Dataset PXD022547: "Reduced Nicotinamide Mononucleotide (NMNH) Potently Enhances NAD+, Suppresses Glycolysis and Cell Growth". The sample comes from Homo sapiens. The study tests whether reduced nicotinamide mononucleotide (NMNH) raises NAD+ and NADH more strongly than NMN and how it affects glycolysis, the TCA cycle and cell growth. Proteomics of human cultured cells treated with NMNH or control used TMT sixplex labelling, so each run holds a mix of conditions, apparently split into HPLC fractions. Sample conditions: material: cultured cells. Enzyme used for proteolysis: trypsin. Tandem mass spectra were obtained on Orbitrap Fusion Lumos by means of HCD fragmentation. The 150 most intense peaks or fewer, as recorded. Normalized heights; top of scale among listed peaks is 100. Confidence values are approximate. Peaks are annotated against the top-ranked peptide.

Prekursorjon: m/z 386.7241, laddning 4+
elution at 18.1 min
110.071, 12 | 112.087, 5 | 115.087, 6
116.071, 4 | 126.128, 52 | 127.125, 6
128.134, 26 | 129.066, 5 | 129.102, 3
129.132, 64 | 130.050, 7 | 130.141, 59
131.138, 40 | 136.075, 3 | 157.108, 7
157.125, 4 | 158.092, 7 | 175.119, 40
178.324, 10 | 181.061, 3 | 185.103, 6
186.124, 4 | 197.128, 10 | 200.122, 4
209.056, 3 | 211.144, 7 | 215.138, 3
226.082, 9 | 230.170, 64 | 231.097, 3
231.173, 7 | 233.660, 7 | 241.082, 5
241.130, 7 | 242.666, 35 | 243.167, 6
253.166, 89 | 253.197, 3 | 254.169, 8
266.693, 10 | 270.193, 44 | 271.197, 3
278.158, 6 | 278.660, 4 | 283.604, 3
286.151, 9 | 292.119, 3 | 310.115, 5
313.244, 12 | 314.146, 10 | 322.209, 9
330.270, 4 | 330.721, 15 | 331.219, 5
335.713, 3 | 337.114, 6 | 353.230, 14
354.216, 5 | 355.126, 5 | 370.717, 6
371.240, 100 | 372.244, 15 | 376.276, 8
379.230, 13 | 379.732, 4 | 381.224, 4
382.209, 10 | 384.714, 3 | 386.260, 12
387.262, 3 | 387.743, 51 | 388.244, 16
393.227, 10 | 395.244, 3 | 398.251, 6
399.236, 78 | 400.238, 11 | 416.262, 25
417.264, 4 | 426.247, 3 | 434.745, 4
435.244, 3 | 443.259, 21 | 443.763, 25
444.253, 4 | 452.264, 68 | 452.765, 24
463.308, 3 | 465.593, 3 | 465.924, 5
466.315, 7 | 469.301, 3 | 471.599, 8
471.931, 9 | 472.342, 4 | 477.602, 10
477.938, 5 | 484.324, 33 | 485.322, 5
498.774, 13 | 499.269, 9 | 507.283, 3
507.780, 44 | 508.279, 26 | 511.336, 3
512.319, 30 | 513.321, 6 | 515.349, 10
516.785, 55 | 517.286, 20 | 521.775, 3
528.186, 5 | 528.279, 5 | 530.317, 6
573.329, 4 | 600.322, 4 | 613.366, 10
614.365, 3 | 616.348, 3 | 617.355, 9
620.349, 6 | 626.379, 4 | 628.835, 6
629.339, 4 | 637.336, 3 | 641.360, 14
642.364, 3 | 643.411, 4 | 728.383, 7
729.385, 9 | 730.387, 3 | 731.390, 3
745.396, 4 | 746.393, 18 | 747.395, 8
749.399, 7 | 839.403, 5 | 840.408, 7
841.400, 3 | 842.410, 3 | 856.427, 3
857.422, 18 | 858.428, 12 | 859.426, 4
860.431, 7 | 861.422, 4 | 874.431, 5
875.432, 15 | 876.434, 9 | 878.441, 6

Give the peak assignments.
371.240 a3
253.166 b2-NH3
399.236 b3
452.264 y5(2+)
129.132 reporter ion
230.170 whole tag
130.141 reporter ion
516.785 y6(2+)
126.128 reporter ion
507.780 y6-H2O(2+)
270.193 b2
131.138 reporter ion
175.119 y1
484.324 a4
512.319 b4
508.279 y6-H2O(2+)+i
128.134 reporter ion
452.765 y5(2+)+i
443.259 y5-H2O(2+)
517.286 y6(2+)+i
330.721 y3(2+)
372.244 a3+i
641.360 b5
379.230 y4-NH3(2+)
400.238 b3+i
266.693 y2(2+)
515.349 y2-NH3
477.602 y9(3+)
613.366 a5
382.209 b3-NH3
322.209 y3-NH3(2+)
286.151 RE internal
254.169 b2-NH3+i
157.108 y1-H2O
231.173 whole tag+i
158.092 y1-NH3
127.125 reporter ion
513.321 b4+i
477.938 y9(3+)+i
112.087 immonium R-NH3
528.279 REIE internal
379.732 y4-NH3(2+)+i
381.224 b3-H2O
200.122 b3(2+)
643.411 y3-NH3
573.329 y7(2+)
614.365 a5+i
271.197 b2+i
642.364 b5+i

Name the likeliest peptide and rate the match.
- LREIEENQK(+229.16)R (0.99)

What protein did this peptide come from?
Structural maintenance of chromosomes protein 1A (SMC1A, Q14683), residues 425 to 434.